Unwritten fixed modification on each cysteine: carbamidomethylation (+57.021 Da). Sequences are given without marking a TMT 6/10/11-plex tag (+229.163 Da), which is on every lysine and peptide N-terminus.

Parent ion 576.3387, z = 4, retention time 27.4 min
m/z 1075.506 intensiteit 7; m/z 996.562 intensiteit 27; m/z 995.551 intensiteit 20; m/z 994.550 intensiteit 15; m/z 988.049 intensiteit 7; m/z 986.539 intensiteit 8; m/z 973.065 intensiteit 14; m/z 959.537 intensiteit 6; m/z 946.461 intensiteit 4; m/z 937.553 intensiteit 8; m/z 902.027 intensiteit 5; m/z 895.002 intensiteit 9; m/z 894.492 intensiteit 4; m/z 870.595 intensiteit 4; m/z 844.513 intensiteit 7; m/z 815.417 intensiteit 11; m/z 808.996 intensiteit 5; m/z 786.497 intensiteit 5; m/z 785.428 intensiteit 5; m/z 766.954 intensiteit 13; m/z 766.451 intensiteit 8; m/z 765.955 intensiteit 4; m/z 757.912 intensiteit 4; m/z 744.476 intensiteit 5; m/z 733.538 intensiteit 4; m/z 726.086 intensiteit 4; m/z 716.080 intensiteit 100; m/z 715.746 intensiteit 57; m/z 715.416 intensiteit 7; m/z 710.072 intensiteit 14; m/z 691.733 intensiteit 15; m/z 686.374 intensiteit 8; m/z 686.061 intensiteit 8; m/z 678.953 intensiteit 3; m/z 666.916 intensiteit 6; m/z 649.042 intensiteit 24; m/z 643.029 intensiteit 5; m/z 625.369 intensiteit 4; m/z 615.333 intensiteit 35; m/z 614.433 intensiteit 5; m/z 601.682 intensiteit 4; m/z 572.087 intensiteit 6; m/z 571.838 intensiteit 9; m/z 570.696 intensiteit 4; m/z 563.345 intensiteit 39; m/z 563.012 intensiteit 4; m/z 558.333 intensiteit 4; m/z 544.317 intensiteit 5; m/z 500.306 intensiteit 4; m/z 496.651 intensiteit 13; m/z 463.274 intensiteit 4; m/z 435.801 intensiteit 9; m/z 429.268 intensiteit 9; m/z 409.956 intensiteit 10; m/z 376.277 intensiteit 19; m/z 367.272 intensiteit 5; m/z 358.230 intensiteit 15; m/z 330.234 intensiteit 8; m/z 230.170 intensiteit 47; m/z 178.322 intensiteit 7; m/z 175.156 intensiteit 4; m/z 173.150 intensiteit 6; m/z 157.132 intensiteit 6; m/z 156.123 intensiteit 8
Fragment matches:
376.277 y1
733.538 y2
367.272 y2++
870.595 y3
435.801 y3++
614.433 y4++
409.956 y4+++
678.953 y5++
744.476 y6++
496.651 y6+++
808.996 y7++
844.513 y8++
563.345 y8+++
902.027 y9++
601.682 y9+++
937.553 y10++
625.369 y10+++
973.065 y11++
649.042 y11+++
358.230 b1
429.268 b2
500.306 b3
615.333 b4
686.374 b5
815.417 b6
946.461 b7
1075.506 b8
643.029 b11+++
330.234 a1
571.838 precursor-H2O++++
572.087 precursor-NH3++++
230.170 cleaved tag
Interpretation: QAADAEMEKHKK
ID confidence: secure, 99%
Calculated monoisotopic mass: 2301.3286 Da
Error: -1.3 ppm
Share of listed intensity explained: 47%
Protein's organism: Homo sapiens
Measured neutral mass: 2301.326 Da
Order taken from the database: none

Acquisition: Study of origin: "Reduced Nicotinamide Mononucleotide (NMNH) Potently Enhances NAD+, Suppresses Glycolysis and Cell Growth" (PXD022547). Sample origin: Homo sapiens. Conditions of this sample: material: cultured cells. The protease here was trypsin. Fragmentation: HCD; instrument: Orbitrap Fusion Lumos.